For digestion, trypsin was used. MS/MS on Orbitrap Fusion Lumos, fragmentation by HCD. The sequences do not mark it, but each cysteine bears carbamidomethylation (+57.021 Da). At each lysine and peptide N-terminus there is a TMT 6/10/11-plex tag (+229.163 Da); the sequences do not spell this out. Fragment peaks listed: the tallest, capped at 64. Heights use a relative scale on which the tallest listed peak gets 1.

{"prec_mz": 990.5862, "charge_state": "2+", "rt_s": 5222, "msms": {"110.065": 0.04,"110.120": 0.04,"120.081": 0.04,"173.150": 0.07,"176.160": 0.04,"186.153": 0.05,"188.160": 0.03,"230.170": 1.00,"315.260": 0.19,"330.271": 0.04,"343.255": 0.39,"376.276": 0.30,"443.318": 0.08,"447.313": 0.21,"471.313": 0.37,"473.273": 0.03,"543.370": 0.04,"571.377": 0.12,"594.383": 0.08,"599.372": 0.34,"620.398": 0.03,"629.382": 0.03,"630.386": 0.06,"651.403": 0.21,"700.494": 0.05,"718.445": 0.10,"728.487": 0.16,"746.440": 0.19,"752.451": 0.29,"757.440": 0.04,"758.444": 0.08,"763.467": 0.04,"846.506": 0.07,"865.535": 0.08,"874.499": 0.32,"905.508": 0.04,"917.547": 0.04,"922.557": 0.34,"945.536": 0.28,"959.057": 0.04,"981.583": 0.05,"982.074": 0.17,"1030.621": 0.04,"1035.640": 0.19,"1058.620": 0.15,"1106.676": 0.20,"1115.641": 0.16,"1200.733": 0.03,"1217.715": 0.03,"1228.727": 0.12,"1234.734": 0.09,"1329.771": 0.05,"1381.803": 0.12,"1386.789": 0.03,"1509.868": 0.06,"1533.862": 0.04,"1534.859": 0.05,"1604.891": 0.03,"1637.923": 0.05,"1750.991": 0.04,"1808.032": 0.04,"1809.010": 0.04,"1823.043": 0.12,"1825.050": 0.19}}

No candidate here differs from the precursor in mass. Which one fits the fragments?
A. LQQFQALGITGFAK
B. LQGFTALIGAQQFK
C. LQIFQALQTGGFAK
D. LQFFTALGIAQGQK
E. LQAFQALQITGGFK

A, that is, LQQFQALGITGFAK. Totals of matched b and y ions: 26 for A, 8 for B, 12 for C, 6 for D and 6 for E.

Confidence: 0.99
Fragment assignments:
120.081  F immonium
230.170  cleaved tag
315.260  a1
343.255  b1
376.276  y1
443.318  a2
447.313  y2
471.313  b2
571.377  a3
594.383  y3
599.372  b3
651.403  y4
718.445  a4
746.440  b4
752.451  y5
846.506  a5
865.535  y6
874.499  b5
917.547  a6
922.557  y7
945.536  b6
981.583  precursor-H2O++
982.074  precursor-NH3++
1030.621  a7
1035.640  y8
1058.620  b7
1106.676  y9
1115.641  b8
1200.733  a9
1217.715  y10-NH3
1228.727  b9
1234.734  y10
1329.771  b10
1381.803  y11
1386.789  b11
1509.868  y12
1533.862  b12
1534.859  b12 isotope
1604.891  b13
1637.923  y13